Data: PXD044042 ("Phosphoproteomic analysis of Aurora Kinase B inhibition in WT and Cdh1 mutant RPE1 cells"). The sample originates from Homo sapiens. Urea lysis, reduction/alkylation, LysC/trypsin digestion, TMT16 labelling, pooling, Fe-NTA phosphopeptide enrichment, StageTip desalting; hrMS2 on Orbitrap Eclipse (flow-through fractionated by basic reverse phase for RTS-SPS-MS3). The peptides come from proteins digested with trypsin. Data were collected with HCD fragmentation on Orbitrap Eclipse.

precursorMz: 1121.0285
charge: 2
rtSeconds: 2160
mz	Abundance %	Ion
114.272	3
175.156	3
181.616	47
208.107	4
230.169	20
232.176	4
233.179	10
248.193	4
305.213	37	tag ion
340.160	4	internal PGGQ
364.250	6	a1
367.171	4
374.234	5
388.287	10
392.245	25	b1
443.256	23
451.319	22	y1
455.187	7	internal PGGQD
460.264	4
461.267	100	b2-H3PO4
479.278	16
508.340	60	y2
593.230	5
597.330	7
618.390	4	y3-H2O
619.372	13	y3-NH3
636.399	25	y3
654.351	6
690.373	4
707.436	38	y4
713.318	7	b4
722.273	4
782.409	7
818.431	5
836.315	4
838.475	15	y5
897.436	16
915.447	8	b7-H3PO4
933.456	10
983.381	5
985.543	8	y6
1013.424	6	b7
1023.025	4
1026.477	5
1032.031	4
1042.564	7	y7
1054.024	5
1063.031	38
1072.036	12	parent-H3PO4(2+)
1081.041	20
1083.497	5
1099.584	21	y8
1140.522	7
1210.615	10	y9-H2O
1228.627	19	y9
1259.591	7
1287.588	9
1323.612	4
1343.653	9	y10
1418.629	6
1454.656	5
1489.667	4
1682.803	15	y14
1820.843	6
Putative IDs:
- (tmtpro)-SS(ph)PGGQDEGGFMAQGK(tmtpro), 98%
PTMs: a TMTpro tag on the N-terminus, phosphorylation on S2 and a TMTpro tag on K16 | Molecular formula: C79[13C]14H148N21[15N]4O34PS | Backbone bonds with an ion: 13 of 15 | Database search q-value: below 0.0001 | Source protein: Paxillin (PXN, P49023) | Residues: 302-317 | Taxon: Homo sapiens | Observed mass: 2240.042 Da | Order not fixed by the main ion series: P3-G4, G5-Q6